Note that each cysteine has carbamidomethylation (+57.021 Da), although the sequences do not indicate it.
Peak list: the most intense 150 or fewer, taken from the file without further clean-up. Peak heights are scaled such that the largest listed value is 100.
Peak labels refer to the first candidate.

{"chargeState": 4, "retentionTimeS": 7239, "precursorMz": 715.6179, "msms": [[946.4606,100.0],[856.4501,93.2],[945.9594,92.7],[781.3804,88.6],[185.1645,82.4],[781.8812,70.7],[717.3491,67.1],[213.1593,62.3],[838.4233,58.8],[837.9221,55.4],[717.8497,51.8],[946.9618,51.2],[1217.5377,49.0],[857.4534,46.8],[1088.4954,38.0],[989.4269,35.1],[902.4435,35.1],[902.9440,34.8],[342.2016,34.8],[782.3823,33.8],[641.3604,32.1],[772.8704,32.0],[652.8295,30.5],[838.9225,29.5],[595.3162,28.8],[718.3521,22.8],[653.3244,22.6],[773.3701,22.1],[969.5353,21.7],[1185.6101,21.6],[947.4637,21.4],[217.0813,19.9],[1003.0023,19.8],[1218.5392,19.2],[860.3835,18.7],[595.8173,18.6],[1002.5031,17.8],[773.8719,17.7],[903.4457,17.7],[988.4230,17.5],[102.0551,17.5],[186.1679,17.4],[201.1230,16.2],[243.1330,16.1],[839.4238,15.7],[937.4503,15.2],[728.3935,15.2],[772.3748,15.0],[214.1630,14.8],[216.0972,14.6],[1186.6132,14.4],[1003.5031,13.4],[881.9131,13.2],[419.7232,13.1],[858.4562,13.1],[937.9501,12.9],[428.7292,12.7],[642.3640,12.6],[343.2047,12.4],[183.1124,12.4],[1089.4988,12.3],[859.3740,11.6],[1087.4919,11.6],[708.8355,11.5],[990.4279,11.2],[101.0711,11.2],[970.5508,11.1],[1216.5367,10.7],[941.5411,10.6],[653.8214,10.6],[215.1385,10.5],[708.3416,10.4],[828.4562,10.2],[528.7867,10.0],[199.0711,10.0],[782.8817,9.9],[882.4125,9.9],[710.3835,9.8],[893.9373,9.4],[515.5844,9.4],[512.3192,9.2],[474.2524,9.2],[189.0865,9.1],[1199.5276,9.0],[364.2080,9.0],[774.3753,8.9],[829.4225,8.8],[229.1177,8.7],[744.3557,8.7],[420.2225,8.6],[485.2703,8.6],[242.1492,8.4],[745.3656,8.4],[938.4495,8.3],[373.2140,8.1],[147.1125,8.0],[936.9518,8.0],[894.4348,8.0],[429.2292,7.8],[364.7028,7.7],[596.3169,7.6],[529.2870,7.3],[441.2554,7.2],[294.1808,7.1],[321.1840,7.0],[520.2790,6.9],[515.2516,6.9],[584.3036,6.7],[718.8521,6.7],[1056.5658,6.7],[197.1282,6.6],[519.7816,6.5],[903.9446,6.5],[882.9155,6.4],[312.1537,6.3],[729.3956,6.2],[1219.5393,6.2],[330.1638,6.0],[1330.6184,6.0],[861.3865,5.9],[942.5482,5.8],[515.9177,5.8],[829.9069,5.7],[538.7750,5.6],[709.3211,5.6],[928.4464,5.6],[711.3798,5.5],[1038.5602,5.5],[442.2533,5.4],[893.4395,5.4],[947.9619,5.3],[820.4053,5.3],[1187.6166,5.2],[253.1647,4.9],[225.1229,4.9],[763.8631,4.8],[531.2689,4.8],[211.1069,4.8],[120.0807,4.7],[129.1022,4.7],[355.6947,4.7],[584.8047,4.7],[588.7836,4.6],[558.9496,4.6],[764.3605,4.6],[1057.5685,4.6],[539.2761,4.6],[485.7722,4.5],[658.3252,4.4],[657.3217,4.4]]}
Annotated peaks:
147.1125: y1 +K
474.2524: y8++
538.7750: y9++ +E
595.3162: y10++ +L
652.8295: y11++ +D
717.3491: y12++ +E
781.3804: y13++ +Q
837.9221: y14++ +L
558.9496: y14+++
902.4435: y15++ +E
945.9594: y16++ +S
1002.5031: y17++ +I
512.3192: b4
641.3604: b5 +E
321.1840: b5++
728.3935: b6 +S
364.7028: b6++
856.4501: b7 +Q
428.7292: b7++
969.5353: b8 +I
485.2703: b8++
1056.5658: b9 +S
528.7867: b9++
1185.6101: b10 +E
129.1022: y1-H2O
708.3416: y12-H2O++
708.8355: y12-NH3++
772.3748: y13-H2O++
772.8704: y13-NH3++
893.4395: y15-H2O++
893.9373: y15-NH3++
936.9518: y16-H2O++
937.4503: y16-NH3++
253.1647: b2-NH3
710.3835: b6-H2O
355.6947: b6-H2O++
419.7232: b7-H2O++
1038.5602: b9-H2O
519.7816: b9-H2O++
520.2790: b9-NH3++
584.3036: b10-H2O++
828.4562: a7
941.5411: a8
183.1124: internal-IS-H2O
189.0865: internal-ES-CO
199.0711: internal-ES-H2O
201.1230: internal-IS
215.1385: internal-EL-CO
216.0972: internal-SQ
217.0813: internal-ES
225.1229: internal-EL-H2O
229.1177: internal-DL
242.1492: internal-QI
243.1330: internal-EL
312.1537: internal-LES-H2O
330.1638: internal-LES
101.0711: imm Q
102.0551: imm E
420.2225: b7-H2O++ isotope
429.2292: b7++ isotope
485.7722: b8++ isotope
529.2870: b9++ isotope
539.2761: y9++ isotope
584.8047: b10-H2O++ isotope
595.8173: y10++ isotope
596.3169: y10++ 2nd isotope
642.3640: b5 isotope
717.8497: y12++ isotope
718.3521: y12++ 2nd isotope
718.8521: y12++ 3rd isotope
729.3956: b6 isotope
773.3701: y13-NH3++ isotope
773.8719: y13-NH3++ 2nd isotope
774.3753: y13-NH3++ 3rd isotope
781.8812: y13++ isotope
782.3823: y13++ 2nd isotope
782.8817: y13++ 3rd isotope
838.4233: y14++ isotope
838.9225: y14++ 2nd isotope
839.4238: y14++ 3rd isotope
857.4534: b7 isotope
858.4562: b7 2nd isotope
894.4348: y15-NH3++ isotope
902.9440: y15++ isotope
903.4457: y15++ 2nd isotope
903.9446: y15++ 3rd isotope
937.9501: y16-NH3++ isotope
938.4495: y16-NH3++ 2nd isotope
942.5482: a8 isotope
946.4606: y16++ isotope
946.9618: y16++ 2nd isotope
947.4637: y16++ 3rd isotope
1003.0023: y17++ isotope
1003.5031: y17++ 2nd isotope
1057.5685: b9 isotope
1186.6132: b10 isotope
1187.6166: b10 2nd isotope
Best hit: IRELESQISELQEDLESERASRNK
Probability correct: 99%
Runners-up: none
Formula: C117H199N37O46
Organism: Homo sapiens

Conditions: The material is from Homo sapiens. Sample details: method: Q Exactive, LC-MS/MS. Cleaved with trypsin. Fragmented by HCD.